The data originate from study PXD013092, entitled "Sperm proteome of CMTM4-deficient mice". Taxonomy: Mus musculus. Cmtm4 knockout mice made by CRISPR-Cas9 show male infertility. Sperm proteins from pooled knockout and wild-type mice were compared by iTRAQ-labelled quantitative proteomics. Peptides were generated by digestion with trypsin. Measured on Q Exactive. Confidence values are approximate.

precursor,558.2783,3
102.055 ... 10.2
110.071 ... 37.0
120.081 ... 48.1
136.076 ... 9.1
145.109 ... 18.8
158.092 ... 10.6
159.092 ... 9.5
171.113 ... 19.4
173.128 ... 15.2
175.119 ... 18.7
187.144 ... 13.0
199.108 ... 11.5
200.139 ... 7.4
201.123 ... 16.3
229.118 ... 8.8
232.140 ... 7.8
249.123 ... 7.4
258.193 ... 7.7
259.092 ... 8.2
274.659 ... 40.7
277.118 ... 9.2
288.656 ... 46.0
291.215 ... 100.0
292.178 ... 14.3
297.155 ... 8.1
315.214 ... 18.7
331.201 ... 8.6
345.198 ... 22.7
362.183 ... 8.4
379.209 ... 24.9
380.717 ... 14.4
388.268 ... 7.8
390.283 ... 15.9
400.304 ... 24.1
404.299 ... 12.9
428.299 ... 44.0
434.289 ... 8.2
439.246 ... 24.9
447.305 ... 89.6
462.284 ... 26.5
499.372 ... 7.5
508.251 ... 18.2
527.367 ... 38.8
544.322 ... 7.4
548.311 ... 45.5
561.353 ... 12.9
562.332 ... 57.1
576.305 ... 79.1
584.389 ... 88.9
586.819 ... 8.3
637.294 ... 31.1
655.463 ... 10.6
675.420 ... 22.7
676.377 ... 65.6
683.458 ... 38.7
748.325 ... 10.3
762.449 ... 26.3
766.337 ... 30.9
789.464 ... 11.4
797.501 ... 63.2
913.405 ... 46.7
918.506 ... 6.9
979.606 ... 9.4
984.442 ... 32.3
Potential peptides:
1. (+144.10)-FFHLAFEEEFGR (confidence 99%)
Chemical formula: C78[13C]3H109N18[15N]O20
Monoisotopic mass: 1671.8167 Da
Matched intensity: 37%
From protein: Eukaryotic translation initiation factor 3 subunit I (Eif3i, Q9QZD9)
Residues the ladder does not order: none
Ion assignments:
| m/z | ion |
|---|---|
| 175.119 | y(1) +R |
| 232.140 | y(2) +G |
| 379.209 | y(3) +F |
| 508.251 | y(4) +E |
| 637.294 | y(5) +E |
| 766.337 | y(6) +E |
| 913.405 | y(7) +F |
| 984.442 | y(8) +A |
| 292.178 | b(1) +(+144.10)-F |
| 439.246 | b(2) +F |
| 576.305 | b(3) +H |
| 288.656 | b(3)++ |
| 345.198 | b(4)++ +L |
| 380.717 | b(5)++ +A |
| 158.092 | y(1)-NH3 |
| 362.183 | y(3)-NH3 |
| 748.325 | y(6)-H2O |
| 548.311 | a(3) |
| 102.055 | Imm-E |
| 110.071 | Imm-H |
| 120.081 | Imm-F |
| 145.109 | whole tag |